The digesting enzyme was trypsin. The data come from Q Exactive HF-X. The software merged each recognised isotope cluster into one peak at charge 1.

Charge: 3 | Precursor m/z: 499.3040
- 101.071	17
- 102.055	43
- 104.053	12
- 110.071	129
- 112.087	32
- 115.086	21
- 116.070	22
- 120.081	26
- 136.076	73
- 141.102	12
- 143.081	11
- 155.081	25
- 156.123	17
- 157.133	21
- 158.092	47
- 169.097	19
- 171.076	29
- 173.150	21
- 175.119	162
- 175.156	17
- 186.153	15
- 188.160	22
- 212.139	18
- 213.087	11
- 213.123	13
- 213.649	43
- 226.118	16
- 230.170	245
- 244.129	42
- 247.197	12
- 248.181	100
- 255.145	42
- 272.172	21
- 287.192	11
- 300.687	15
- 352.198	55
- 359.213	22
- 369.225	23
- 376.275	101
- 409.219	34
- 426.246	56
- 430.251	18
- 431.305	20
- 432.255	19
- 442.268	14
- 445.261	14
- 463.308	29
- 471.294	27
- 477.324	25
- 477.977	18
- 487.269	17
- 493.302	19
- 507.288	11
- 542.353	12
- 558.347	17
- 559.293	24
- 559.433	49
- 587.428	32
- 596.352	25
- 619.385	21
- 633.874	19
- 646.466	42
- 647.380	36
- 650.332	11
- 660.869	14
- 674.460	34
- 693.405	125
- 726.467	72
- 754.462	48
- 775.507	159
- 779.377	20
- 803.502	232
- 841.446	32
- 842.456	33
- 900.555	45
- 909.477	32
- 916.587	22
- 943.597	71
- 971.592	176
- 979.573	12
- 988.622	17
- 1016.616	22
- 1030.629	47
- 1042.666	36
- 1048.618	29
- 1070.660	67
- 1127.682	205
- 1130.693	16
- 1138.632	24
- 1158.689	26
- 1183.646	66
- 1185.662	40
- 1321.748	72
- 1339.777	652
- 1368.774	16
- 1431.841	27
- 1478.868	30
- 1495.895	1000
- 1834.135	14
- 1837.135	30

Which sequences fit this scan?
(+229.16)-K(+229.16)SEPAVGPPR
Confidence: near certain

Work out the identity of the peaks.
- y1, 175.119
- y2, 272.172
- y3, 369.225
- y4, 426.246
- y6, 596.352
- y7, 693.405
- y9, 909.477
- b1, 587.428
- b2, 674.460
- b3, 803.502
- b4, 900.555
- b5, 971.592
- b6, 1070.660
- b7, 1127.682
- y1-NH3, 158.092
- y2-NH3, 255.145
- y3-NH3, 352.198
- y4-NH3, 409.219
- b4-NH3(2+), 442.268
- a1, 559.433
- a2, 646.466
- a3, 775.507
- a5, 943.597
- a6, 1042.666
- parent-H2O(3+), 493.302
- parent, 1495.895
- Imm-E, 102.055
- Imm-R-NH3, 112.087
- cleaved tag, 230.170

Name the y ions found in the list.
y1, y2, y3, y4, y6, y7 and y9.